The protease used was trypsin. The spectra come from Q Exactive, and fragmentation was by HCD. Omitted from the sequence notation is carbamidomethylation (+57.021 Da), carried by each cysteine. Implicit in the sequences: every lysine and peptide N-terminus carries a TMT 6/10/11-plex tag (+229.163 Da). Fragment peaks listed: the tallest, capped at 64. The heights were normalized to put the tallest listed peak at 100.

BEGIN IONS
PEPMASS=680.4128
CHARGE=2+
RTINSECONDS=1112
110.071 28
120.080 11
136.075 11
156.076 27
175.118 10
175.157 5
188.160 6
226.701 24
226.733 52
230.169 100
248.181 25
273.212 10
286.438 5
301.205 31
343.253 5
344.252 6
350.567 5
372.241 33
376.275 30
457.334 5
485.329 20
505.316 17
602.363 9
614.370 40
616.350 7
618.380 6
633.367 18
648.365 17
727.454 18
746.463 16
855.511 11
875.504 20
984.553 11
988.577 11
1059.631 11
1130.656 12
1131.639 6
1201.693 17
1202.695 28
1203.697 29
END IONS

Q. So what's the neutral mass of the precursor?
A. 1358.811 Da, obtained as 2 × (m/z − 1.00728).

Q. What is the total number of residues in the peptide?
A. The peptide has 8 residues.

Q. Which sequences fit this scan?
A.
* AAIEIQEK (0.99)

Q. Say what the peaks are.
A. tag ion (230.169) | a1 (273.212) | b1 (301.205) | a2 (344.252) | b2 (372.241) | y1 (376.275) | a3 (457.334) | b3 (485.329) | y2 (505.316) | b4 (614.370) | y3-NH3 (616.350) | y3 (633.367) | b5 (727.454) | y4 (746.463) | b6 (855.511) | y5 (875.504) | b7 (984.553) | y6 (988.577) | y7 (1059.631)

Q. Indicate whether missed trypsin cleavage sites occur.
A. Count: 0.

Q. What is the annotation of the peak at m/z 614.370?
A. m/z 614.370 = b4; the first 4 residues (AAIE), charge 1+.

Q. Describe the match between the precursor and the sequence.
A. Calculated m/z: 680.4160; error: -4.7 ppm.